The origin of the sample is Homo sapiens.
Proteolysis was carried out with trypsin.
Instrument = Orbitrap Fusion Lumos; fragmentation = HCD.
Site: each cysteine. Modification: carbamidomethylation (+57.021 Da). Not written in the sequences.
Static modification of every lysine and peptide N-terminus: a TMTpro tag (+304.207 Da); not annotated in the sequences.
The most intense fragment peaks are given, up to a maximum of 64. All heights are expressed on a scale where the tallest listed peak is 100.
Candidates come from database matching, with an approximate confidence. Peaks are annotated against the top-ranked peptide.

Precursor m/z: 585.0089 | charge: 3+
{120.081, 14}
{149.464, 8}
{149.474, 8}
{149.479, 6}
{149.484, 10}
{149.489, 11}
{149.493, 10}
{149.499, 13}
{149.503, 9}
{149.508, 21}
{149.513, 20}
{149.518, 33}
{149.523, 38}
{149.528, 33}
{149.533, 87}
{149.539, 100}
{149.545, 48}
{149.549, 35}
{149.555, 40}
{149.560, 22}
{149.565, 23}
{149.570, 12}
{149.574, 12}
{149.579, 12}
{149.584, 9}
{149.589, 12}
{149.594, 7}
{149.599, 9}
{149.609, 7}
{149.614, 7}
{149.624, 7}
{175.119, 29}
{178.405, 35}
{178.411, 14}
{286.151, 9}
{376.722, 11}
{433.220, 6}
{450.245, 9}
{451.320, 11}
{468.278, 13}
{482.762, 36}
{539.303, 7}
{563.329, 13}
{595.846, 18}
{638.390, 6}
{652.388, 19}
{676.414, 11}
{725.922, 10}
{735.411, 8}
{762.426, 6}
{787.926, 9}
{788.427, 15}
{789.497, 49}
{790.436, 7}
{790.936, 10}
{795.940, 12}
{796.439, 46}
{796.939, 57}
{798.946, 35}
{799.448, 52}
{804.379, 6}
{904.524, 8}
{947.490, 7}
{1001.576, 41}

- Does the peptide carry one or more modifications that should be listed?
  The answer is no.

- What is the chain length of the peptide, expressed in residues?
  A total of 11 residues.

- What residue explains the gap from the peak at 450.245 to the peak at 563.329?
  Taking the difference yields 113.084, in agreement with leucine or isoleucine (L/I), residue mass 113.084.

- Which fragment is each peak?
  [(120.081, "immonium F"), (175.119, "y1"), (286.151, "y2-NH3"), (376.722, "b3^2+"), (433.220, "y3-NH3"), (450.245, "y3"), (468.278, "b1"), (482.762, "b5^2+"), (539.303, "b6^2+"), (563.329, "y4"), (595.846, "b7^2+"), (652.388, "b8^2+"), (676.414, "y5"), (725.922, "b9^2+"), (735.411, "b3-NH3"), (789.497, "y6"), (904.524, "y7"), (947.490, "b5-NH3"), (1001.576, "y8")]

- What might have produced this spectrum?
  #1 YQRPDLLLFQR | 0.99

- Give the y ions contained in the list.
  y1, y3, y4, y5, y6, y7 and y8.

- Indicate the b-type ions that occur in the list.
  b1, b3, b5, b6, b7, b8 and b9.

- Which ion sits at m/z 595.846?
  m/z 595.846 is assigned as b7^2+, that is, the first 7 residues (YQRPDLL), charge 2+.